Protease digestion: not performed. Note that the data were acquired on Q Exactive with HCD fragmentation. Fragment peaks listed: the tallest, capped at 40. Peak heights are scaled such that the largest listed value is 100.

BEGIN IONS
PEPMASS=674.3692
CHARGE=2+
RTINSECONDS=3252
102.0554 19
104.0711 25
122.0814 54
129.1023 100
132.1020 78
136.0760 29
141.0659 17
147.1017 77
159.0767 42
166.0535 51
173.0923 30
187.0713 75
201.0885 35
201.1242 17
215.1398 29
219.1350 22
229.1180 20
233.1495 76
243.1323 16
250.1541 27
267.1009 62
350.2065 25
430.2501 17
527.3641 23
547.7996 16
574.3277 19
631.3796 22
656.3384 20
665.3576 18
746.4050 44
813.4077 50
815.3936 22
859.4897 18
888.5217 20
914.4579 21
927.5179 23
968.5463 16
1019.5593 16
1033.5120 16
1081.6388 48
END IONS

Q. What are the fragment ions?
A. 166.0535 -> y1, 267.1009 -> y2, 1019.5593 -> y8, 574.3277 -> y9^2, 201.0885 -> b2, 968.5463 -> b8, 1081.6388 -> b9, 173.0923 -> a2, 665.3576 -> precursor-H2O^2, 102.0554 -> imm E

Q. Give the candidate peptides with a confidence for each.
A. AEKQLREILTM(+15.99)
Reliability: confident

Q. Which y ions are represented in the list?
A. y1, y2, y8 and y9.